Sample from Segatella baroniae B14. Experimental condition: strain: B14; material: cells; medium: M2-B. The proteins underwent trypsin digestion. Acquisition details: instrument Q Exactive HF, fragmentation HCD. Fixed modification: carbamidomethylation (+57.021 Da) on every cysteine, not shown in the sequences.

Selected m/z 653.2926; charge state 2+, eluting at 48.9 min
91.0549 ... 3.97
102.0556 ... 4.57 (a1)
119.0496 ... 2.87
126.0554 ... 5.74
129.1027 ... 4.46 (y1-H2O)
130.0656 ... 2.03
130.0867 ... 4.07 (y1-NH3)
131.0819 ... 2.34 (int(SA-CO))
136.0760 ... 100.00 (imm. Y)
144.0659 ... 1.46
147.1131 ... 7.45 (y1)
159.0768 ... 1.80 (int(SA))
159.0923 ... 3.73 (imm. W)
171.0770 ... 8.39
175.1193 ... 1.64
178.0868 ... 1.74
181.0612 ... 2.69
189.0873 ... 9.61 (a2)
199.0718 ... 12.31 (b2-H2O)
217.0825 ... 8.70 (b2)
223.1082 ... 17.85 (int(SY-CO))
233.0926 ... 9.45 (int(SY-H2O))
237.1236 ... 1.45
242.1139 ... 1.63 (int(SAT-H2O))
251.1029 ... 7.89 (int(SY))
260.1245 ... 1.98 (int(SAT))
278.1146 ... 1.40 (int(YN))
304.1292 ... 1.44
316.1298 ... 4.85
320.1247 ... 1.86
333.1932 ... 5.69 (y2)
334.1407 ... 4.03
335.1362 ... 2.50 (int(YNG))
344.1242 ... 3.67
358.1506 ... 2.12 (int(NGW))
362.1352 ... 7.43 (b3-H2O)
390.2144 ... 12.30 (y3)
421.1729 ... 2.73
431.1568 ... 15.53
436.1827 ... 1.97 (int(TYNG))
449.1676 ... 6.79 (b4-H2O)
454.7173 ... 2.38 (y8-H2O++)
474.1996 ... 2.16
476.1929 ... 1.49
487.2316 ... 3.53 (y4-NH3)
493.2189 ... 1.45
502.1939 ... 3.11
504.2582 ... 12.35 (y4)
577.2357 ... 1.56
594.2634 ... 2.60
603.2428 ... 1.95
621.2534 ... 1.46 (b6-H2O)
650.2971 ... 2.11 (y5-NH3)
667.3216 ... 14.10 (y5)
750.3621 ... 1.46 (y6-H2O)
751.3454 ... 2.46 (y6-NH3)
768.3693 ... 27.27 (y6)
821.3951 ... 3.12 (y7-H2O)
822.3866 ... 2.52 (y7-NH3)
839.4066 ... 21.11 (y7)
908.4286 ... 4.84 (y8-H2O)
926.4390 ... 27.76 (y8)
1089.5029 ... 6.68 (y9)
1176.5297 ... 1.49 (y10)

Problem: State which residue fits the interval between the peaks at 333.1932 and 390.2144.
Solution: The residue matching the gap of 57.0212 is glycine (G), residue mass 57.0215.

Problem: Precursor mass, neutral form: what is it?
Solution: 1304.571 Da. Working: subtract the proton mass 1.00728 from the m/z, then multiply by 2.

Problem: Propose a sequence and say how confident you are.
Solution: ESYSATYNGWK
P(correct): 0.99

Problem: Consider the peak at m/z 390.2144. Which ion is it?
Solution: mz=390.2144; ion=y3; description=the last 3 residues (GWK), charge 1+